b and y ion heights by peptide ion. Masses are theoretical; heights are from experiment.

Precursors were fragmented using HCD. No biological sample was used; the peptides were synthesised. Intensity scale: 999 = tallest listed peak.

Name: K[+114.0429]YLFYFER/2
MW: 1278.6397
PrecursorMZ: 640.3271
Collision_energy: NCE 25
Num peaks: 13
175.119 80 y1
304.162 60 y2
406.208 330 b2
451.230 200 y3
519.293 390 b3
614.293 360 y4
666.361 180 b4
761.362 649 y5
829.424 100 b5
874.446 999 y6
976.493 40 b6
1037.509 220 y7
1105.535 40 b7

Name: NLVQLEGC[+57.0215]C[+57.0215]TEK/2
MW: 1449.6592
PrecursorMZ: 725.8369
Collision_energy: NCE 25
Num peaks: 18
147.113 30 y1
228.134 739 b2
276.155 80 y2
327.203 569 b3
455.261 100 b4
537.234 30 y4
562.739 80 y9^2
568.345 100 b5
612.273 240 y10^2
697.264 70 y5
697.388 60 b6
754.286 500 y6
883.328 579 y7
996.412 669 y8
1124.471 999 y9
1175.518 40 b10
1223.539 539 y10
1304.561 20 b11

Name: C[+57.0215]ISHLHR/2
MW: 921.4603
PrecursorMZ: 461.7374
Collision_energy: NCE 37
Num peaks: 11
175.119 959 y1
274.122 120 b2
281.664 160 y4^2
312.178 320 y2
325.180 110 y5^2
361.154 20 b3
425.262 400 y3
498.213 30 b4
562.321 280 y4
649.353 999 y5
762.437 60 y6

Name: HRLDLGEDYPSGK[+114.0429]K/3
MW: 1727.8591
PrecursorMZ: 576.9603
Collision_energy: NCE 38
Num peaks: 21
147.113 130 y1
261.643 390 b4^2
294.167 130 b2
315.682 240 y5^2
318.185 100 b5^2
346.696 120 b6^2
389.251 190 y2
397.214 80 y6^2
411.217 190 b7^2
446.272 210 y3
468.730 509 b8^2
522.278 300 b4
533.304 470 y4
630.357 829 y5
635.362 120 b5
692.384 220 b6
793.420 140 y6
821.426 180 b7
908.447 50 y7
936.453 999 b8
1099.517 80 b9

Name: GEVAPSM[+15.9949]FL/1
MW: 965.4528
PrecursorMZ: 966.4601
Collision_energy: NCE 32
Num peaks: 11
187.071 90 b2
279.170 80 y2
286.140 260 b3
357.177 60 b4
426.206 160 y3
454.230 10 b5
513.238 80 y4
610.291 999 y5
681.328 200 y6
688.297 30 b7
835.365 20 b8

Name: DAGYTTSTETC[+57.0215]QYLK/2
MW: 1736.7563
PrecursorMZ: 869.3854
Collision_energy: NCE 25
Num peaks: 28
147.113 250 y1
187.071 180 b2
244.093 899 b3
260.197 200 y2
407.156 519 b4
423.260 240 y3
508.204 450 b5
551.319 140 y4
565.263 30 y9^2
609.251 160 b6
615.787 40 y10^2
666.311 150 y11^2
696.284 70 b7
711.349 220 y5
747.843 140 y12^2
776.353 100 y13^2
797.331 40 b8
811.872 30 y14^2
812.397 490 y6
926.374 60 b9
941.440 529 y7
1027.422 30 b10
1042.487 719 y8
1129.519 999 y9
1230.567 889 y10
1315.511 20 b12
1331.615 969 y11
1494.678 30 y12